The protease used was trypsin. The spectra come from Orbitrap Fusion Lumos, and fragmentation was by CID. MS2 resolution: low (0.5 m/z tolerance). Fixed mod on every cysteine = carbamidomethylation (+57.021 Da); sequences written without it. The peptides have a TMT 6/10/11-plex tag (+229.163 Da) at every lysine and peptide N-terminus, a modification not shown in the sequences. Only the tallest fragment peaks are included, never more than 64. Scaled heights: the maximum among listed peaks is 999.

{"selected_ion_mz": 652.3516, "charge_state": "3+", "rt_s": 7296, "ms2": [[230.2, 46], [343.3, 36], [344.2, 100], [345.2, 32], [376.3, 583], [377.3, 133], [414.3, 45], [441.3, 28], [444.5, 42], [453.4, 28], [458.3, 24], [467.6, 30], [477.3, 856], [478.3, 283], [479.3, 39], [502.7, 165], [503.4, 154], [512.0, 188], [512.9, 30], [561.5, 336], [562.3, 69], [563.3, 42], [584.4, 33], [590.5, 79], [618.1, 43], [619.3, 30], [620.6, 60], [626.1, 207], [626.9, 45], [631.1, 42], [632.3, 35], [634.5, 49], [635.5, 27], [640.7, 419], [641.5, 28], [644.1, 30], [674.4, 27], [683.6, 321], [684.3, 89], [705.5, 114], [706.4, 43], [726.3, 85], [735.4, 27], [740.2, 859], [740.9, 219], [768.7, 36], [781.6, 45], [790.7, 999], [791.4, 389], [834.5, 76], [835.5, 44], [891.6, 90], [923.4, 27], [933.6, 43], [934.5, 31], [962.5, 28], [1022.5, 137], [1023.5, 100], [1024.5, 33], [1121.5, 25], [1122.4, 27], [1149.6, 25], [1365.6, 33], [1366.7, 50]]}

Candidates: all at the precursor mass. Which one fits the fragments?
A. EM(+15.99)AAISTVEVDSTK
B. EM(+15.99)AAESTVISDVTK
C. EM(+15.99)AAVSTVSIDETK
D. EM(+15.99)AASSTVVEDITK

Answer: D

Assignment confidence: 99%
Peak annotations:
m/z 376.3: y1
m/z 377.3: y1 isotope
m/z 453.4: b7-H2O++
m/z 477.3: y2
m/z 502.7: b8-H2O++
m/z 512.0: b8++
m/z 561.5: b9++
m/z 590.5: y3
m/z 626.1: b10++
m/z 674.4: b11-H2O++
m/z 683.6: b11++
m/z 705.5: y4
m/z 706.4: y4 isotope
m/z 735.4: b5
m/z 740.2: b12++
m/z 790.7: b13++
m/z 834.5: y5
m/z 835.5: y5 isotope
m/z 923.4: b7
m/z 933.6: y6
m/z 934.5: y6 isotope
m/z 1022.5: b8
m/z 1023.5: b8 isotope
m/z 1121.5: b9
m/z 1365.6: b11